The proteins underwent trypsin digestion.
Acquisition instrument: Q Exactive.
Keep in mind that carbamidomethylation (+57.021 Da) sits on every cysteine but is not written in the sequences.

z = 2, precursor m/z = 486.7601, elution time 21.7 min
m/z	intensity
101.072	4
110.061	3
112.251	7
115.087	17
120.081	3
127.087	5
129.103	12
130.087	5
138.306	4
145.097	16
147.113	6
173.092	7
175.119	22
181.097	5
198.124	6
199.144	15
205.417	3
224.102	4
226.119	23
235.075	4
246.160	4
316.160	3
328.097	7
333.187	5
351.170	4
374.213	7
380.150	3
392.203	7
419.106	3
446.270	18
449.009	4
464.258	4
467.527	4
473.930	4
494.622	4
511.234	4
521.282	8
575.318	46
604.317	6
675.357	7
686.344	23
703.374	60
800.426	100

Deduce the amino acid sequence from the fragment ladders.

Converting the precursor at m/z 486.7601 (2+) to neutral mass gives 971.506 Da.

y series read C-terminus first; origin at water plus a proton (19.018):
y1 175.119: +156.101 = R
y2 246.160: +71.041 = A
y3 333.187: +87.027 = S
y4 446.270: +113.083 = L/I
y5 575.318: +129.048 = E
y6 703.374: +128.056 = Q
y7 800.426: +97.052 = P
Last y ion to whole peptide (MH+): 172.09 = a gap that could be A + T

From these steps alone: {172.09}PQELSAR. Leu and Ile weigh the same, so both are written L.

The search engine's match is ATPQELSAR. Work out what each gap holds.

AT accounts for the 172.09 gap (calc. 172.085).
The whole peptide comes to 971.504 Da, against 971.506 measured.

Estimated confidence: very high, 99%
Peak assignments: 800.43 y7, 703.37 y6, 575.32 y5, 226.12 int(PQ), 686.34 y6-NH3, 175.12 y1, 446.27 y4, 145.10 a2, 392.20 y7-NH3^2, 173.09 b2, 198.12 int(PQ-CO), 333.19 y3, 101.07 immonium Q, 246.16 y2, 316.16 y3-NH3